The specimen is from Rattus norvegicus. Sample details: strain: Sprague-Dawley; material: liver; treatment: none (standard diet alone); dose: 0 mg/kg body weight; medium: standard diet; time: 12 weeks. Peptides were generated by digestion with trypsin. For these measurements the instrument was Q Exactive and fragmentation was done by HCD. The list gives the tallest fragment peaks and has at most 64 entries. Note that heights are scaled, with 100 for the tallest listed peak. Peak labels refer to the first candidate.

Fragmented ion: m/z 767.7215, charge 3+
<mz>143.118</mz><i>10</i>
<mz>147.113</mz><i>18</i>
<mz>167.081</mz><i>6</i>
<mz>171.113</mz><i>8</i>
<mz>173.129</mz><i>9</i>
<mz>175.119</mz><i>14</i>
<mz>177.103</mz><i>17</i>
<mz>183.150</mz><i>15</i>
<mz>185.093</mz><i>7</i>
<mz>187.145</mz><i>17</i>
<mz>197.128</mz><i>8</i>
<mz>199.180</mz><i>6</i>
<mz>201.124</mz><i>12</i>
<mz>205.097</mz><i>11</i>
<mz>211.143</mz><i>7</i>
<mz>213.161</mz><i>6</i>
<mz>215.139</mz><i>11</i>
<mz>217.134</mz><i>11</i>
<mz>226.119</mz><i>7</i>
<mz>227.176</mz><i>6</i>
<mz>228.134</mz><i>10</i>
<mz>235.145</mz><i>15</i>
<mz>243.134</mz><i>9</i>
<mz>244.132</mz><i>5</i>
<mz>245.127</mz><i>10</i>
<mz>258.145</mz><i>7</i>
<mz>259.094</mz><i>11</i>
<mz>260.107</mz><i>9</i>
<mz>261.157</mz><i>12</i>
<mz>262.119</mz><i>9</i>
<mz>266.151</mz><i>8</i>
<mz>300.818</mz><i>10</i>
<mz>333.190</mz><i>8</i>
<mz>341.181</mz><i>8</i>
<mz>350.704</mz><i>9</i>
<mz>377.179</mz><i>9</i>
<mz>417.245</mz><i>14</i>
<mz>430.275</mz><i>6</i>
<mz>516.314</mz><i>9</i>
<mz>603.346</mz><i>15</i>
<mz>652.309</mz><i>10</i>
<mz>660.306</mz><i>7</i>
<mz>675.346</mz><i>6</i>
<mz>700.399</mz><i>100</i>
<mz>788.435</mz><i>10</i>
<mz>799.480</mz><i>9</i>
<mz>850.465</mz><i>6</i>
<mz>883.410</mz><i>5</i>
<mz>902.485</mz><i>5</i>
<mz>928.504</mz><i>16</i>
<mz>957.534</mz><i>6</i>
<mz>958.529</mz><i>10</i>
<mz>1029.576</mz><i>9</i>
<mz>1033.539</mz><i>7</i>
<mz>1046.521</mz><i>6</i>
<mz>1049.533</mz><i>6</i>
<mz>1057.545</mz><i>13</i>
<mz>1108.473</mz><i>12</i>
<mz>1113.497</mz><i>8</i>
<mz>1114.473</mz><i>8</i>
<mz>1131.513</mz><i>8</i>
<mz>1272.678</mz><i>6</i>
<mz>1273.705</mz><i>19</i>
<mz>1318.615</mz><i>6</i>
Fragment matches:
147.113 y1
261.157 y2
417.245 y4
516.314 y5
603.346 y6
700.399 y7
350.704 y7^2
799.480 y8
928.504 y9
1057.545 y10
377.179 b3
652.309 b5
1131.513 b10
244.132 y2-NH3
245.127 b2-H2O
883.410 b7-NH3
1113.497 b10-H2O
1114.473 b10-NH3
235.145 a2
167.081 PS-H2O internal
173.129 SL-CO internal
185.093 PS internal
197.128 VP internal
201.124 SL internal
215.139 LE-CO internal
243.134 LE internal
258.145 GSL internal
259.094 EE internal
262.119 NF internal
341.181 PSVG internal
Proposed sequence: YVNFQFTSGSLEEVPSVGVNK
Est. probability: 0.99
Could also be: none
Mods: none
Elemental formula: C104H157N25O34
Mass error: +4.4 ppm
Bonds covered: 12 of 20
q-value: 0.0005
Protein match: Biliverdin reductase A (Blvra, P46844)
Location: 227-247
Organism: Rattus norvegicus